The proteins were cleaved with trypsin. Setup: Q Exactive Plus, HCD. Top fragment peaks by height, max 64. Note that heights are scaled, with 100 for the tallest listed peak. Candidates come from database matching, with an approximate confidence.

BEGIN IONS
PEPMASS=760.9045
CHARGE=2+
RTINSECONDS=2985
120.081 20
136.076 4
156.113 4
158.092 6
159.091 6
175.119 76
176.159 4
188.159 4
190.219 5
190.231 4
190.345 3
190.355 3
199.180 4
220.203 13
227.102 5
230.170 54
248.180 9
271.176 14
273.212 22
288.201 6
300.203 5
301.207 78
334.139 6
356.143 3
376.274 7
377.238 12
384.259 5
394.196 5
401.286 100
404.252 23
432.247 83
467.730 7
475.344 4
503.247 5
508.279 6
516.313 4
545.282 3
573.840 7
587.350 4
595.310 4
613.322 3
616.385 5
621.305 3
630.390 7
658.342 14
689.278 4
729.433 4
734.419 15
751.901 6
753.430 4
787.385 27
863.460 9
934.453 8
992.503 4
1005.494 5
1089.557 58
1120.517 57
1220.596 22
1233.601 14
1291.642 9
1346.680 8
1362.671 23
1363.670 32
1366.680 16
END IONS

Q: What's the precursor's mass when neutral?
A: 1519.794 Da, which is the difference m/z − 1.00728 multiplied by 2.

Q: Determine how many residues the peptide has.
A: Its length is 11 residues.

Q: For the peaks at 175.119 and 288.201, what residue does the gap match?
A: Here the gap is 113.082, a match for leucine or isoleucine (L/I) with its residue mass of 113.084.

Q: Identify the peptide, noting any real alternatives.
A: (tmt)-AMPEEFADLIR
Confidence in the match: 0.99

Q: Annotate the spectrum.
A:
401.29 → y3+
432.25 → b2+
301.21 → b1+
175.12 → y1+
1089.56 → y9+
1120.52 → b8+
230.17 → intact tag
787.39 → b5+
404.25 → a2+
1220.60 → y10+
273.21 → a1+
120.08 → Imm-F
734.42 → y6+
1233.60 → b9+
658.34 → b4+
271.18 → y2-NH3+
863.46 → y7+
1346.68 → b10+
934.45 → b6+
334.14 → int(FAD)
751.90 → precursor-H2O++
158.09 → y1-NH3+
288.20 → y2+
1005.49 → b7+
384.26 → y3-NH3+
227.10 → int(PE)
689.28 → int(PEEFAD)
516.31 → y4+
587.35 → y5+
992.50 → y8+
356.14 → int(PEE)
545.28 → y9++

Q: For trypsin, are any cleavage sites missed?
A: No missed sites.

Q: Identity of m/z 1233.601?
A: That peak, m/z 1233.601, is b9+: the first 9 residues (AMPEEFADL), charge 1+.